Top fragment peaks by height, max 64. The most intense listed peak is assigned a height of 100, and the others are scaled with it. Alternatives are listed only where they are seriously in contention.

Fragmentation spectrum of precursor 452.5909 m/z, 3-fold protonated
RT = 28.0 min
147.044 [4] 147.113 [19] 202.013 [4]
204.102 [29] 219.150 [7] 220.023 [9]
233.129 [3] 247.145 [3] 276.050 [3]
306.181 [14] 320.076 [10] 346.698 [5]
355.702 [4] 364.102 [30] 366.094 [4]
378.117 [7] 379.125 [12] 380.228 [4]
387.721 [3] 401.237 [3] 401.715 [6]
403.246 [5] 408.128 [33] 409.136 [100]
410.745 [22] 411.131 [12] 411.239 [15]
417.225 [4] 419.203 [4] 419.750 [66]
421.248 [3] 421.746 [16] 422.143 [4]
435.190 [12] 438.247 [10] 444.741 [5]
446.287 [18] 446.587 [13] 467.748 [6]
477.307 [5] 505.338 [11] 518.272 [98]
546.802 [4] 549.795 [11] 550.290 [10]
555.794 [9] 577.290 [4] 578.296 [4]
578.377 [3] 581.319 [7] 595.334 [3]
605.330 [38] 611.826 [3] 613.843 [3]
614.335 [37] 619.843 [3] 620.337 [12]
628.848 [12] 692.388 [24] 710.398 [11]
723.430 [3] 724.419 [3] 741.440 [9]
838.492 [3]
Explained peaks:
147.113,y1
219.150,a2
247.145,b2
403.246,b3
411.239,y6-NH3++
417.225,internal-PYR
419.203,internal-FRD
419.750,y6++
446.587,p-H2O+++
467.748,b7++
518.272,b4
546.802,y8-NH3++
578.377,y4
595.334,internal-YRFK
605.330,b9++
619.843,y9-H2O++
620.337,y9-NH3++
628.848,y9++
692.388,internal-PYRFK
724.419,y5-NH3
741.440,y5
838.492,y6
Sequence: VFRDPYRFKK, probability 99%
PTMs: none; Formula: C65H98N18O14; Calculated monoisotopic mass: 1354.7510 Da; Error: -0.1 ppm; Matched intensity: 41%; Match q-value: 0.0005

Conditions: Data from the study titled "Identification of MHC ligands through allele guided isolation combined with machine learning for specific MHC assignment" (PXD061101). Material from Homo sapiens was analysed. Recorded for this sample: strain: LP-1; material: cell line MHC class I immunopeptides; extract: 35% acetonitrile C18 elution. Prep note: protease digestion skipped. Fragmentation was carried out by HCD, with Q Exactive as the instrument.